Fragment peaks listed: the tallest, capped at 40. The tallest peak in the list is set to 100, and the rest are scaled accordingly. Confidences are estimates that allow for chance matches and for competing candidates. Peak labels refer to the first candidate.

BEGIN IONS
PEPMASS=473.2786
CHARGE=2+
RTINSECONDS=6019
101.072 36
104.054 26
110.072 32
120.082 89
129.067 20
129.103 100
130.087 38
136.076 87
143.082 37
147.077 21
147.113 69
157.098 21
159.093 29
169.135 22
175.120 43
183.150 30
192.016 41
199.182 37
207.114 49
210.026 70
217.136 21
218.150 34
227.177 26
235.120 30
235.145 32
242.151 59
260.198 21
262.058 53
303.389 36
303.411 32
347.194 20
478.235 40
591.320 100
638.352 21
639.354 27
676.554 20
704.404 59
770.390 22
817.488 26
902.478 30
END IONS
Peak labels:
101.072,a2
104.054,immonium M
129.067,b2
129.103,y1-H2O
130.087,y1-NH3
147.113,y1
218.150,y2
242.151,b3
347.194,y3
478.235,y4
591.320,y5
704.404,y6
817.488,y7
Peptide candidates:
* GALLLMEAK (prob. 99%)
Mods: none
Chemical formula: C42H76N10O12S
Calculated monoisotopic mass: 944.5365 Da
Precursor error: +6.5 ppm
Matched intensity: 39%
Bonds covered: 7 of 8
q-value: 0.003
Taxon: Drosophila melanogaster
Peptide ends: one end was not made by the enzyme
Order not fixed by the main ion series: G1-A2

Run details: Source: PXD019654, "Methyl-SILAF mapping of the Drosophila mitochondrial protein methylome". Sample source (organism): Drosophila melanogaster. Enzyme used for proteolysis: trypsin. Fragmented by HCD.